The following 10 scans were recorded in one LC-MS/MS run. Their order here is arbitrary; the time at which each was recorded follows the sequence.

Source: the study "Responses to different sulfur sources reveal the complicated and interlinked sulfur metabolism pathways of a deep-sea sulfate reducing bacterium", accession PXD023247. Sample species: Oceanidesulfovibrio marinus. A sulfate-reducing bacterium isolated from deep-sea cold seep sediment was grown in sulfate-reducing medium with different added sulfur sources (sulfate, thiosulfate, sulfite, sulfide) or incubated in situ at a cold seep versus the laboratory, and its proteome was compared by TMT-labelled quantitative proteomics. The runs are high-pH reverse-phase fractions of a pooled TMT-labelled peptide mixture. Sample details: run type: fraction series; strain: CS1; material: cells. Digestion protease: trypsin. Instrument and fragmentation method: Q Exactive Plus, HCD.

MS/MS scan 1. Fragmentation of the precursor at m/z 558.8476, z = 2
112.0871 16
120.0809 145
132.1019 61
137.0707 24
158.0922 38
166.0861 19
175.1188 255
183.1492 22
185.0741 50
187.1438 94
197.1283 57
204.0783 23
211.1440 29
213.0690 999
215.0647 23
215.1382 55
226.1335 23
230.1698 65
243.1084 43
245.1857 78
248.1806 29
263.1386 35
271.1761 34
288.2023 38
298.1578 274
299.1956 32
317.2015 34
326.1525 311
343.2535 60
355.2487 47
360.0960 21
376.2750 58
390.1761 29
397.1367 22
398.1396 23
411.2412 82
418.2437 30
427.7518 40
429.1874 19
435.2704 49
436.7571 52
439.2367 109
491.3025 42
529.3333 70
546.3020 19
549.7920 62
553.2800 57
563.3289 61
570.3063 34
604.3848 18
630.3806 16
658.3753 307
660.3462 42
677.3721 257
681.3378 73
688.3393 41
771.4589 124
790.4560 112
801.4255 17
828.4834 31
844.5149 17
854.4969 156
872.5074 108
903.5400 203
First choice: (+229.16)-LWEITLL 0.99
Matched peaks: y1 at 132.10; tag ion at 230.17; y2 at 245.19; b1 at 343.25; b2 at 529.33; a3 at 630.38; b3 at 658.38; b4 at 771.46; a5 at 844.51; b5-H2O at 854.50; b5 at 872.51
tR = 57.8 min

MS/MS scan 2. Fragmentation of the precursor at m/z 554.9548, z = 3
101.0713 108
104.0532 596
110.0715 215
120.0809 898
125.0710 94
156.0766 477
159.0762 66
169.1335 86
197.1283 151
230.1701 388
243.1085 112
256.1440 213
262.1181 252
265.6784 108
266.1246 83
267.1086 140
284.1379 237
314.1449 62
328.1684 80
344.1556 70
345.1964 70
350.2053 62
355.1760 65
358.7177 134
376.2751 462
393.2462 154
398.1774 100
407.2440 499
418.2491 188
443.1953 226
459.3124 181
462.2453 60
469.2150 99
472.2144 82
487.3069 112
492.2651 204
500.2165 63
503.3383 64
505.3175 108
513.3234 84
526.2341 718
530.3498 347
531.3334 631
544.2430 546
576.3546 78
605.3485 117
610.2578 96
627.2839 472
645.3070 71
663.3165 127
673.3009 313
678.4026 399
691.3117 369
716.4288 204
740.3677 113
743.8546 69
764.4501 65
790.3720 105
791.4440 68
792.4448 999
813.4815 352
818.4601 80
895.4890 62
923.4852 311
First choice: (+229.16)-STIFNMLTGANQH 0.99
Matched peaks: immonium Q at 101.07; immonium M at 104.05; immonium H at 110.07; immonium F at 120.08; y1 at 156.08; int(TG) at 159.08; tag ion at 230.17; int(NQ) at 243.11; int(FN) at 262.12; y2-H2O at 266.12; y2-NH3 at 267.11; y2 at 284.14; y6^2 at 314.14; int(TGAN) at 344.16; y3 at 398.18; b2 at 418.25; y4 at 469.22; a3 at 503.34; b3-H2O at 513.32; y5 at 526.23; b3 at 531.33; y6-NH3 at 610.26; y6 at 627.28; b4 at 678.40; y7 at 740.37; a5 at 764.45; b5 at 792.44; a6 at 895.49; b6 at 923.49
tR = 49.6 min

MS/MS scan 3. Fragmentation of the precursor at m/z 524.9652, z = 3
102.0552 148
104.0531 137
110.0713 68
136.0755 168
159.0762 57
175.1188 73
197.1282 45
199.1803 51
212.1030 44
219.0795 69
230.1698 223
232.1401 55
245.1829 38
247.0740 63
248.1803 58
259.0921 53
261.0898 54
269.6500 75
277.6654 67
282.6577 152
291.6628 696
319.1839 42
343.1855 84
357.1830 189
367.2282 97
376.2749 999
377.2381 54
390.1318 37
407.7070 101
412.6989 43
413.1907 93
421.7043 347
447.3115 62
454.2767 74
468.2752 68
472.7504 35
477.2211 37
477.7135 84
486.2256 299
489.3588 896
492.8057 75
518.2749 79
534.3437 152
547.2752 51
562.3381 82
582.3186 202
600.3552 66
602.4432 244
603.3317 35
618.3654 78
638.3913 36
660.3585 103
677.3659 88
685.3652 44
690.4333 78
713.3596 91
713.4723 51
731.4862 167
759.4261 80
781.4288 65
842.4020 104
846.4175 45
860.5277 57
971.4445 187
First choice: (+229.16)-HTNMEEIIK(+229.16) 0.99
Matched peaks: immonium E at 102.06; immonium M at 104.05; immonium H at 110.07; tag ion at 230.17; y2^2 at 245.18; int(EE) at 259.09; int(ME) at 261.09; b3-H2O^2 at 282.66; b3^2 at 291.66; b4^2 at 357.18; b1 at 367.23; y1 at 376.27; int(MEE) at 390.13; b5-H2O^2 at 412.70; b5-NH3^2 at 413.19; b5^2 at 421.70; b2 at 468.28; b6-H2O^2 at 477.22; b6-NH3^2 at 477.71; b6^2 at 486.23; y2 at 489.36; b3 at 582.32; y3 at 602.44; a4 at 685.37; b4 at 713.36; y4-H2O at 713.47; y4 at 731.49; b5 at 842.40; y5 at 860.53; b6 at 971.44
tR = 26.3 min

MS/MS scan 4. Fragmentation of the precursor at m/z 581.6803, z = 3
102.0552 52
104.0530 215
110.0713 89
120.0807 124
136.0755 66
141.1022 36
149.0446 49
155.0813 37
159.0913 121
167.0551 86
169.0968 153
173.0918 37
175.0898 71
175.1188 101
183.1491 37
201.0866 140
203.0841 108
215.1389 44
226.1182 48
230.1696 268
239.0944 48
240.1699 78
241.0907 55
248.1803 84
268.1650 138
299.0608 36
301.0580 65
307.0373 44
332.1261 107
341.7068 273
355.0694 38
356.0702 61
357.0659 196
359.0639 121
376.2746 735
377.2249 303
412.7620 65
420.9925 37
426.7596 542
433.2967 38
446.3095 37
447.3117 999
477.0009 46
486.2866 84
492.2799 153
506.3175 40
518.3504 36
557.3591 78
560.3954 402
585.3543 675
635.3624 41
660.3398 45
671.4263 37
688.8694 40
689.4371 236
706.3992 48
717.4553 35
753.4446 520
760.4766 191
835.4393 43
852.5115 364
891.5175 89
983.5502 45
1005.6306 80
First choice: (+229.16)-AAGGVPAVMAELAK(+229.16) 0.99
Matched peaks: immonium E at 102.06; immonium M at 104.05; int(PA-CO) at 141.10; int(PA) at 169.10; int(AE-CO) at 173.09; int(MA-CO) at 175.09; int(AE) at 201.09; int(MA) at 203.08; tag ion at 230.17; int(VPA) at 268.17; int(MAE) at 332.13; y1 at 376.27; y2 at 447.31; b4 at 486.29; a5 at 557.36; y3 at 560.40; b5 at 585.35; y4-H2O at 671.43; y4 at 689.44; b7 at 753.44; y5 at 760.48; b8 at 852.51; y6 at 891.52; b9 at 983.55
tR = 49.3 min

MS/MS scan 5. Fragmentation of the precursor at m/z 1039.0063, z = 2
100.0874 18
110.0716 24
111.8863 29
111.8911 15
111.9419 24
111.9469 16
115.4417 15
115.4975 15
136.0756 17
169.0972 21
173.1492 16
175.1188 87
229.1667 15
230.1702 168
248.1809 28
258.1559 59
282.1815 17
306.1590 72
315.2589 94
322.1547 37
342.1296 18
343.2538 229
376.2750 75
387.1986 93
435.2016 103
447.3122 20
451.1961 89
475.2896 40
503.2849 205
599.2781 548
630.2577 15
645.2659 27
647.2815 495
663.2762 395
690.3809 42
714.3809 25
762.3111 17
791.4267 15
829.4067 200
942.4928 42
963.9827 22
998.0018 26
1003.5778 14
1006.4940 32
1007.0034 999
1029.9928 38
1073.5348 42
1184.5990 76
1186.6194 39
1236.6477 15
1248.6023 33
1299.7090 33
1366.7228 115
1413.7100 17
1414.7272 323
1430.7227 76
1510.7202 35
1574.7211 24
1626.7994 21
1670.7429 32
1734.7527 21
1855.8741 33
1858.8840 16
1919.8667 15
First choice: (+229.16)-IC(+57.02)PNDLMILDPDEM(+15.99)R 0.99
Matched peaks: y1 at 175.12; tag ion at 230.17; y2-CH4SO at 258.16; a1 at 315.26; y2 at 322.15; int(PDE) at 342.13; b1 at 343.25; y3-CH4SO at 387.20; y3 at 451.20; a2 at 475.29; b2 at 503.28; y5-CH4SO at 599.28; y5-H2O at 645.27; y5 at 663.28; b4 at 714.38; b5 at 829.41; b6 at 942.49; precursor-CH4SO^2 at 1007.00; precursor-H2O^2 at 1029.99; b7 at 1073.53; y10-CH4SO at 1184.60; b8 at 1186.62; y10 at 1248.60; b9 at 1299.71; b10 at 1414.73; y13-CH4SO at 1510.72; y13 at 1574.72; b12 at 1626.80; y14-CH4SO at 1670.74; y14 at 1734.75
tR = 50.4 min

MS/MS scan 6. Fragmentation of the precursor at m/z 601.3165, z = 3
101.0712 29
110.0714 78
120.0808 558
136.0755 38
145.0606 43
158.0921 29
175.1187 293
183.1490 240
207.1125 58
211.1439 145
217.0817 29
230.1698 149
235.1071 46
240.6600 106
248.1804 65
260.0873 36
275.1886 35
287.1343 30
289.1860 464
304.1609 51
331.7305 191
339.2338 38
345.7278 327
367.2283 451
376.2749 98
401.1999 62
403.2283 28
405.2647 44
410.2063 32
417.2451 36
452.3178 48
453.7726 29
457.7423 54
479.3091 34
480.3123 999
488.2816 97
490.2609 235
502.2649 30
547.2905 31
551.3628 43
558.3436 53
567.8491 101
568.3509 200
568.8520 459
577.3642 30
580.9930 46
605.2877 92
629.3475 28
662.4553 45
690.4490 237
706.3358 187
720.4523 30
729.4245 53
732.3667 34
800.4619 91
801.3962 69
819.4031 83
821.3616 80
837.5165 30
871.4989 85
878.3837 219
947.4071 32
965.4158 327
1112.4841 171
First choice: (+229.16)-HIPLFSGDTDSVER 0.99
Matched peaks: immonium H at 110.07; immonium F at 120.08; int(SG) at 145.06; y1-NH3 at 158.09; y1 at 175.12; int(IP-CO) at 183.15; int(FS-CO) at 207.11; int(IP) at 211.14; int(DT) at 217.08; tag ion at 230.17; int(FS) at 235.11; b2^2 at 240.66; int(SGD) at 260.09; y2-NH3 at 287.13; b3^2 at 289.19; y2 at 304.16; a1 at 339.23; b4^2 at 345.73; b1 at 367.23; y3 at 403.23; a2 at 452.32; b6-H2O^2 at 453.77; b2 at 480.31; y4 at 490.26; int(PLFSG) at 502.26; b3 at 577.36; y5 at 605.29; a4 at 662.46; b4 at 690.45; y6 at 706.34; y7 at 821.36; b5 at 837.52; y8 at 878.38; y9-H2O at 947.41; y9 at 965.42; y10 at 1112.48
tR = 33.6 min

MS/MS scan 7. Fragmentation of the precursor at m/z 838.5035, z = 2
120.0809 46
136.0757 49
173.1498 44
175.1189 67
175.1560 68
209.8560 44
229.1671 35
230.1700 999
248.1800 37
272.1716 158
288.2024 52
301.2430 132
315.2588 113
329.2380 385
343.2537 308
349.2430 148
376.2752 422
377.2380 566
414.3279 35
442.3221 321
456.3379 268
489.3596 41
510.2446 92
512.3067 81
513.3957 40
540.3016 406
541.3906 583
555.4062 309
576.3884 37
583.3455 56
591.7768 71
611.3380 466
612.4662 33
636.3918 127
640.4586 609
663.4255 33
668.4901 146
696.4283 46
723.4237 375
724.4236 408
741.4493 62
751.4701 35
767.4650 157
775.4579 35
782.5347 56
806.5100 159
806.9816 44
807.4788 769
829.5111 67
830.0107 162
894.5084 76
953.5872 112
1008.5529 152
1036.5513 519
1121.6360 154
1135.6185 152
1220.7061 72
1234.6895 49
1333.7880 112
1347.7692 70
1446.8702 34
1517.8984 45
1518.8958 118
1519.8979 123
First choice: (+229.16)-VLVVPTDSPYK(+229.16) 0.99
Matched peaks: immonium Y at 136.08; tag ion at 230.17; a1 at 301.24; b1 at 329.24; y1 at 376.28; a2 at 414.33; b2 at 442.32; a3 at 513.40; b3 at 541.39; a4 at 612.47; y3 at 636.39; b4 at 640.46; y4 at 723.42; b7 at 953.59; y7 at 1036.55; y8 at 1135.62; y9 at 1234.69; y10 at 1347.77
tR = 43.0 min

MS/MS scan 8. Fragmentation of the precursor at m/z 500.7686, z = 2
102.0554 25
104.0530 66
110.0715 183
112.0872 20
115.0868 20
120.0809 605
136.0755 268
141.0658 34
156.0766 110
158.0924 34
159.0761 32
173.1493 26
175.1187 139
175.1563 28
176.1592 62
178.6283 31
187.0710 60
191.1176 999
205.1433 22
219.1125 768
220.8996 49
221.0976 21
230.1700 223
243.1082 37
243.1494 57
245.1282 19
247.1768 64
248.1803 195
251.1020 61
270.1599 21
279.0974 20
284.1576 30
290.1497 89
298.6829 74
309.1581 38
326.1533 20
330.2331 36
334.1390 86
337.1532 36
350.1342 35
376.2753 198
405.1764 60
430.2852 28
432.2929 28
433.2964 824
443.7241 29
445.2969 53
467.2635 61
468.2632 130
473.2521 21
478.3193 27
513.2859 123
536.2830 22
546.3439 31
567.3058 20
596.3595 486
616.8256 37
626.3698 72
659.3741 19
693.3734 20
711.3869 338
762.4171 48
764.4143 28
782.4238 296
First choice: AFADYGK(+229.16) 0.98
Matched peaks: immonium F at 120.08; immonium Y at 136.08; int(AD-CO) at 159.08; int(AD) at 187.07; a2 at 191.12; b2 at 219.11; tag ion at 230.17; int(DY-CO) at 251.10; int(DY) at 279.10; b3 at 290.15; int(FAD) at 334.14; int(ADY) at 350.13; y1 at 376.28; b4 at 405.18; y2 at 433.30; y3 at 596.36; y4-H2O at 693.37; y4 at 711.39; y5-H2O at 764.41; y5 at 782.42
tR = 19.1 min

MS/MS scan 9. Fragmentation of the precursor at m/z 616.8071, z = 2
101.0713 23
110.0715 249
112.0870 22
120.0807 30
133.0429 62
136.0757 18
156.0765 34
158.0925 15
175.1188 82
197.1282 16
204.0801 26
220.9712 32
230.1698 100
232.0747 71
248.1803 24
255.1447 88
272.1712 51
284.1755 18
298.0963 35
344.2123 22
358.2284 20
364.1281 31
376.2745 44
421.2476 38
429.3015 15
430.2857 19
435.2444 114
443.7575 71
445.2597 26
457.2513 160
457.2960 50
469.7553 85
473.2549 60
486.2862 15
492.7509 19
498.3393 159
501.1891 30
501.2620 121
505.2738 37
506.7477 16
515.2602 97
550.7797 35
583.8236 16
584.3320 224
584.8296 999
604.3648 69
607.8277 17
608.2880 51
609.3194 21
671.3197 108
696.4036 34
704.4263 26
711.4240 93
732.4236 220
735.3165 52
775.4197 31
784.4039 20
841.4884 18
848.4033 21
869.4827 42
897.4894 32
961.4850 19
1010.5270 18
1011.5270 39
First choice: (+229.16)-NLFQHC(+57.02)AN 0.99
Matched peaks: immonium Q at 101.07; immonium H at 110.07; immonium F at 120.08; immonium C(cam) at 133.04; tag ion at 230.17; b1 at 344.21; y3 at 364.13; a2 at 429.30; b5^2 at 435.24; b2 at 457.30; y4 at 501.19; b6-NH3^2 at 506.75; b6^2 at 515.26; b7^2 at 550.78; b3 at 604.36; precursor-NH3^2 at 608.29; a4 at 704.43; b4 at 732.42; a5 at 841.49; b5 at 869.48
tR = 22.9 min

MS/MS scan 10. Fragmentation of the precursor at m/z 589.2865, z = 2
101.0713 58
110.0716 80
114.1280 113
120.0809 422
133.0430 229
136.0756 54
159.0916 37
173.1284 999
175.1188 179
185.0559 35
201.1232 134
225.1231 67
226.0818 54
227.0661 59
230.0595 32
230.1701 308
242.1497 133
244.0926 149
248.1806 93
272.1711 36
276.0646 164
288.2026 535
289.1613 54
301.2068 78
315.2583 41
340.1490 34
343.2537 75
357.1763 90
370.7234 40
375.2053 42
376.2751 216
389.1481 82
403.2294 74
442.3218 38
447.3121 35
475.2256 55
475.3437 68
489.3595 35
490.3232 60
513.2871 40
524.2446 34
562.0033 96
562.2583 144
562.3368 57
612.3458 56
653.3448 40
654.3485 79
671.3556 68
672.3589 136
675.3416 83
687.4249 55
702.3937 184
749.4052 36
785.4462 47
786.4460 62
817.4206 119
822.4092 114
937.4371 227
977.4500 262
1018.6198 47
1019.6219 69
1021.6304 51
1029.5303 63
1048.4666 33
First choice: SIC(+57.02)DLWDLR 0.99
Matched peaks: immonium C(cam) at 133.04; immonium W at 159.09; a2 at 173.13; y1 at 175.12; b2 at 201.12; y2 at 288.20; int(IC(+57.02)D) at 389.15; y3 at 403.23; y5 at 702.39; y6 at 817.42; y7 at 977.45
tR = 42.9 min